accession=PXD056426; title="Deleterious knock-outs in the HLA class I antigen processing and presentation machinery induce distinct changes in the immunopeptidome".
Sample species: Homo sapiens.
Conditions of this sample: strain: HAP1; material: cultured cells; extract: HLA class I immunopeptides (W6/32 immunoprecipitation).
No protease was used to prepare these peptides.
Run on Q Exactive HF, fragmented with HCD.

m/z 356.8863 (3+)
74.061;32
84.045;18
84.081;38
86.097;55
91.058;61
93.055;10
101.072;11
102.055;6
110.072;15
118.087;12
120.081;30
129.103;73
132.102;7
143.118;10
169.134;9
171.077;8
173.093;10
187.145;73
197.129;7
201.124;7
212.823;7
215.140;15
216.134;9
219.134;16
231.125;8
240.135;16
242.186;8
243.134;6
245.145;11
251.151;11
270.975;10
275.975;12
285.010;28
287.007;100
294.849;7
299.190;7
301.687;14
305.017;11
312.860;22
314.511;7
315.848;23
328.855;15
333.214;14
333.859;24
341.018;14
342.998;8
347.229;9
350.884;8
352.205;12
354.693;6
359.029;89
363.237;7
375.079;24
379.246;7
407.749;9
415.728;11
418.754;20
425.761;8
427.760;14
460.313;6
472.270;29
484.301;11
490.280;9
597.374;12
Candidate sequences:
1. TLEKHLKTV (probable)
2. TLKEHIKSL (outside chance)
Mods: none; Formula: C48H85N13O14; Theoretical neutral mass: 1067.6339 Da; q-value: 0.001; Source protein: Centromere protein I (CENPI, Q92674); Residues: 87-95; Order not shown by the fragments: none
Explained peaks (first sequence): 74.061: a1, 84.045: immonium E-H2O, 84.081: immonium K-NH3, 86.097: immonium L/I, 102.055: immonium E, 110.072: immonium H, 118.087: y1, 187.145: a2, 197.129: b2-H2O, 201.124: y2-H2O, 215.140: b2, 219.134: y2, 299.190: y5^2+, 347.229: y3, 350.884: precursor-H2O^3+, 363.237: y6^2+, 379.246: internal KHL, 418.754: y7-H2O^2+, 425.761: b7^2+, 427.760: y7^2+, 460.313: y4, 484.301: y8^2+, 597.374: y5